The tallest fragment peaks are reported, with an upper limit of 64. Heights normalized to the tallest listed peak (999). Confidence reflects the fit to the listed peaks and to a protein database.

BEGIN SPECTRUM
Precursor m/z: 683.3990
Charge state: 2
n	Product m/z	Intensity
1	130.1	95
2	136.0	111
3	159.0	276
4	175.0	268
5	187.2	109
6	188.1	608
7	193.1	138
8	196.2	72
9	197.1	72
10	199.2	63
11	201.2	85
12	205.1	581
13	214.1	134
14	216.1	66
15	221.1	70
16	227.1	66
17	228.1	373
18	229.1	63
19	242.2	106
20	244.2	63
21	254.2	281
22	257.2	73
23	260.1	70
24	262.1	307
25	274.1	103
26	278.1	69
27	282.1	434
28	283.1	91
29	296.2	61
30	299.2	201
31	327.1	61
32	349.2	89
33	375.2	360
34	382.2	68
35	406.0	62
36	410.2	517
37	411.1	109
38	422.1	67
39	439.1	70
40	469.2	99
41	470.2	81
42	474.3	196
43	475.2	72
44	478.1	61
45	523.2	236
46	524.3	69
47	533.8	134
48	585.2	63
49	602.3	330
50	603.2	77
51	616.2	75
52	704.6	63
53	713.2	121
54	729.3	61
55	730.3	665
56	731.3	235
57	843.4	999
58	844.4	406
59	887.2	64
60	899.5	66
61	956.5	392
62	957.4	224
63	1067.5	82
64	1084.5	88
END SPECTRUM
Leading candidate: (-nh3)-QAVQILQQVTVR
Estimated confidence: 99%
Mods: ammonia loss on the N-terminus
Formula: C60H104N18O18
Calculated monoisotopic mass: 1364.7776 Da
Intensity explained: 57%
Backbone bonds with an ion: 9 of 11
Source protein: Endophilin-A1 (Sh3gl2, Q62420)
Position in protein: 228-239
Neutral mass: 1364.783 Da
Assignments: y1 175.0 | a3 254.2 | y2-NH3 257.2 | y2 274.1 | b3 282.1 | y3 375.2 | a4 382.2 | b4 410.2 | b4 M+1 411.1 | y7 2+ 422.1 | y4 474.3 | y4 M+1 475.2 | b5 523.2 | b5 M+1 524.3 | y9-H2O 2+ 533.8 | y5-NH3 585.2 | y5 602.3 | y5 M+1 603.2 | y6 730.3 | y6 M+1 731.3 | y7 843.4 | y7 M+1 844.4 | y8 956.5 | y8 M+1 957.4 | y9-NH3 1067.5 | y9 1084.5

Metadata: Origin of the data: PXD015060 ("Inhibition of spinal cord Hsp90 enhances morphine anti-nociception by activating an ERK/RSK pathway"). The sample derives from Mus musculus. Spinal cord lysates (100 µg) separated by 10% SDS-PAGE, Coomassie stained, each lane cut into six slices, in-gel trypsin digestion, C18 desalting; LC-MS/MS on Orbitrap Fusion Lumos. Recorded for this sample: material: spinal cord lysate; extract: SDS-PAGE gel slice, in-gel trypsin digest. The peptides were measured on Orbitrap Fusion Lumos. MS2 resolution: low (0.5 m/z tolerance).